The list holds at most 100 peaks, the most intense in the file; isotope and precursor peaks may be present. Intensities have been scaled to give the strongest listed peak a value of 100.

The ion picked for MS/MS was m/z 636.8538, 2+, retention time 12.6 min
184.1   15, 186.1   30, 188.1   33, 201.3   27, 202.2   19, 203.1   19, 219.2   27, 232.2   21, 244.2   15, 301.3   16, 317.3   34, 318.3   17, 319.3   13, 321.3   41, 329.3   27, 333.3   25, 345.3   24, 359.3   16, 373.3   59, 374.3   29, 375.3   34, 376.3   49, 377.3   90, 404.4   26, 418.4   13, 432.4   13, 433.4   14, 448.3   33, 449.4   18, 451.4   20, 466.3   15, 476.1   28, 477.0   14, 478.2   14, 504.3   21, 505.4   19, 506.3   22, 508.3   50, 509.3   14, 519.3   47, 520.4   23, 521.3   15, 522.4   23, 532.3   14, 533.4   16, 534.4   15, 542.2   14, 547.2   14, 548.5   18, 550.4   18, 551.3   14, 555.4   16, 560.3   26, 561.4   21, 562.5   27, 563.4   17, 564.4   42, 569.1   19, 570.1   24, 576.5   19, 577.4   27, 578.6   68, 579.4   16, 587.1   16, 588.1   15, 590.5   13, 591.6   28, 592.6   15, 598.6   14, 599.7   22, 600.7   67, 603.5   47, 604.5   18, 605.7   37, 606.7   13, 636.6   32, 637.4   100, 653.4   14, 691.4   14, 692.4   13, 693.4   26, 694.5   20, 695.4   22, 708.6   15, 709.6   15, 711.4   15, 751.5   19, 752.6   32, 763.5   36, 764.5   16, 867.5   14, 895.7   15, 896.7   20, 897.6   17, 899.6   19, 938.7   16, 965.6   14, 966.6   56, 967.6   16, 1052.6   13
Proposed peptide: [Acetyl]-MM[Oxidation]GLIFAK[iTRAQ8plex]
Assignment confidence: 0.40
Next best: [Acetyl]-M[Oxidation]MGLIFAK[iTRAQ8plex] [0.25]; anything else [0.35]
These differ only in where the modification sits.
Measured neutral mass: 1271.693 Da
Annotated peaks for the leading candidate:
- 321.3: b2
- 448.3: y5++
- 522.4: y2
- 504.3: y2-H2O
- 451.4: y1
- 895.7: y5
- 433.4: y1-H2O

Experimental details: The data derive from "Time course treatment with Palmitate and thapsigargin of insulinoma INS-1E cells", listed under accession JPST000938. The sample material stems from Rattus rattus. Sample details: material: INS-1E insulinoma cells; strain: INS-1E. Digestion protease: trypsin. Which instrument and fragmentation? LTQ Orbitrap Velos and CID. Fragment masses are of low resolution, good to about 0.5 m/z.